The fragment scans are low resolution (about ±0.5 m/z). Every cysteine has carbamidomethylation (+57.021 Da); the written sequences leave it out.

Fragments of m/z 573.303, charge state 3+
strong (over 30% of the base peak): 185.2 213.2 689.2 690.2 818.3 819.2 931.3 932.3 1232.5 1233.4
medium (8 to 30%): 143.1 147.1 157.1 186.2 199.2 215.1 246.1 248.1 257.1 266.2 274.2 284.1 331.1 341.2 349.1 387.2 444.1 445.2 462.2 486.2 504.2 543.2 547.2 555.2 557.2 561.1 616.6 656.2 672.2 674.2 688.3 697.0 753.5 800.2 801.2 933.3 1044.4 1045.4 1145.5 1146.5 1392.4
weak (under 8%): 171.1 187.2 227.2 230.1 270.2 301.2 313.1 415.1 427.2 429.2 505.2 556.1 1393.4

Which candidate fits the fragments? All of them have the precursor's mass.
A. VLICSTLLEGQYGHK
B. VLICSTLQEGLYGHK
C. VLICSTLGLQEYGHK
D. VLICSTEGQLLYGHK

Which one? A, VLICSTLLEGQYGHK.

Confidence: 0.99
Explained peaks:
m/z 147.1: y1
m/z 171.1: y3^2
m/z 185.2: a2
m/z 213.2: b2
m/z 284.1: y2
m/z 341.2: y3
m/z 349.1: y9^3
m/z 486.2: b4
m/z 504.2: y4
m/z 505.2: y4 isotope
m/z 555.2: b5-18
m/z 616.6: y11^2
m/z 656.2: b6-18
m/z 672.2: y6-17
m/z 674.2: b6
m/z 689.2: y6
m/z 690.2: y6 isotope
m/z 697.0: y12^2
m/z 753.5: y13^2
m/z 818.3: y7
m/z 819.2: y7 isotope
m/z 931.3: y8
m/z 932.3: y8 isotope
m/z 1044.4: y9
m/z 1045.4: y9 isotope
m/z 1145.5: y10
m/z 1146.5: y10 isotope
m/z 1232.5: y11
m/z 1233.4: y11 isotope
m/z 1392.4: y12
m/z 1393.4: y12 isotope